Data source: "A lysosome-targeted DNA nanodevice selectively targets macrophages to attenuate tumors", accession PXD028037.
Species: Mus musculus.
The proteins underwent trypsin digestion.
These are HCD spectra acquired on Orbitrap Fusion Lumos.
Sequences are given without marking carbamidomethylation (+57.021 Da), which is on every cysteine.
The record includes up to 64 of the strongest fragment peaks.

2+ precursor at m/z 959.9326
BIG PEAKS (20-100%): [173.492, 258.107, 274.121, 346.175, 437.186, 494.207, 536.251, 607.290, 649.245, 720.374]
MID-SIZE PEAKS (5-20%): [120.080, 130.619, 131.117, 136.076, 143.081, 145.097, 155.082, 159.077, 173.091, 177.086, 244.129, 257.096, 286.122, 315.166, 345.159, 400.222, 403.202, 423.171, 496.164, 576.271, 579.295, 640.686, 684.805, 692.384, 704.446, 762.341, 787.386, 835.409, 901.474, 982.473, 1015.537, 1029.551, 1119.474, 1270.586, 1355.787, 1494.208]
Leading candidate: LCYVALDFEQEMATAAS
Certainty: secure
Modifications: only the fixed ones
Molecular formula: C83H127N19O29S2
Precursor mass error: +0.9 ppm
Intensity explained: 46%
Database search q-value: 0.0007
Measured neutral mass: 1917.851 Da
Peptide ends: one end was not made by the enzyme
Labelled peaks: 120.080: imm(F); 136.076: imm(Y); 159.077: y2-H2O; 177.086: y2; 244.129: ATA internal; 274.121: b2; 315.166: ATAA internal; 423.171: CYV internal; 437.186: b3; 494.207: CYVA internal; 536.251: b4; 579.295: a5; 607.290: b5; 692.384: a6; 720.374: b6; 835.409: b7; 982.473: b8